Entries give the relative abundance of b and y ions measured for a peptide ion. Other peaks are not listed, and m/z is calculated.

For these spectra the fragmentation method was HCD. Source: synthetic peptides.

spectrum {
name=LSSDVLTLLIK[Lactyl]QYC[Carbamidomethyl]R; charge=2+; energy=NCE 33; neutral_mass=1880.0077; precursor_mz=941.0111
m/z         Intensität  Zuordnung
-----------------------------------
175.1190    502         y1
201.1234    650         b2
288.1554    48          b3
403.1823    999         b4
502.2508    633         b5
615.3348    200         b6
633.8474    40          y9++
716.3825    229         b7
829.4666    208         b8
942.5506    62          b9
}

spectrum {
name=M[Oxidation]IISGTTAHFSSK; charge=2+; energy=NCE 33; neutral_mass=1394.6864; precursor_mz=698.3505
m/z         Intensität  Zuordnung
-----------------------------------
147.1128    96          y1
234.1448    25          y2
261.1267    630         b2
321.1768    103         y3
374.2108    425         b3
461.2428    21          b4
468.2453    128         y4
511.7487    26          y10++
568.2908    40          y11++
605.3042    200         y5
676.3413    48          y6
777.3890    102         y7
878.4366    47          y8
935.4581    355         y9
1022.4902   999         y10
1135.5742   701         y11
1248.6583   67          y12
}

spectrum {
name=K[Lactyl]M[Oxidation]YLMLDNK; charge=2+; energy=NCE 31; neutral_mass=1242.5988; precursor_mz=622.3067
m/z         Intensität  Zuordnung
-----------------------------------
147.1128    376         y1
261.1557    999         y2
348.1588    628         b2
367.1993    17          y6++
376.1827    407         y3
434.7190    12          b6++
489.2667    454         y4
511.2221    567         b3
620.3073    483         y5
624.3062    244         b4
733.3913    445         y6
755.3466    97          b5
868.4307    14          b6
896.4546    977         y7
983.4576    33          b7
1043.4900   176         y8
}

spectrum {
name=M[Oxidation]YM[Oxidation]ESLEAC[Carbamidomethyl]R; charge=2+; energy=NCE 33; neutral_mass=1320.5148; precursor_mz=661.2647
m/z         Intensität  Zuordnung
-----------------------------------
175.1190    708         y1
311.1060    999         b2
458.1414    564         b3
587.1840    92          b4
}

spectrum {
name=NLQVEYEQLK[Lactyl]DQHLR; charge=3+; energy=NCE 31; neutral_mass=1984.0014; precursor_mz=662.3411
m/z         Intensität  Zuordnung
-----------------------------------
175.1190    675         y1
228.1343    999         b2
277.1639    5           y4++
288.2030    310         y2
356.1928    301         b3
425.2619    168         y3
434.7354    107         y6++
455.2613    74          b4
491.2774    48          y7++
553.3205    289         y4
555.3067    115         y8++
584.3038    40          b5
619.8280    51          y9++
659.3379    13          b10++
668.3475    470         y5
701.3597    346         y10++
765.8810    237         y11++
815.4152    250         y12++
849.4101    26          b13++
868.4636    481         y6
879.4445    81          y13++
981.5476    385         y7
1004.4683   16          b8
1109.6062   619         y8
1238.6488   85          y9
1401.7122   186         y10
1530.7546   35          y11
1629.8231   17          y12
}

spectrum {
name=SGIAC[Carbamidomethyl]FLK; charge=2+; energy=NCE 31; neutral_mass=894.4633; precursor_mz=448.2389
m/z         Intensität  Zuordnung
-----------------------------------
145.0608    205         b2
147.1128    156         y1
258.1448    107         b3
260.1969    111         y2
329.1819    8           b4
376.2122    67          y6++
407.2653    110         y3
489.2126    6           b5
567.2960    223         y4
636.2810    9           b6
638.3331    999         y5
749.3651    2           b7
751.4171    104         y6
808.4386    138         y7
}

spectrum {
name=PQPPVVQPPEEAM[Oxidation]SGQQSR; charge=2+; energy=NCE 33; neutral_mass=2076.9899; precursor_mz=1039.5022
m/z         Intensität  Zuordnung
-----------------------------------
175.1190    163         y1
226.1186    326         b2
420.2242    507         b4
519.2925    196         b5
746.4196    142         b7
926.9465    999         y17++
1332.5848   800         y12
1755.8330   118         y16
}

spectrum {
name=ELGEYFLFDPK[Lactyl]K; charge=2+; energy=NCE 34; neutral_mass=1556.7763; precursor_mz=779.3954
m/z         Intensität  Zuordnung
-----------------------------------
147.1128    64          y1
243.1339    78          b2
300.1554    65          b3
347.2289    70          y2
429.1980    31          b4
444.2816    999         y3
559.3086    170         y4
592.2613    10          b5
706.3770    201         y5
739.3297    14          b6
819.4611    215         y6
966.5295    227         y7
1129.5928   162         y8
1258.6354   24          y9
1315.6569   127         y10
}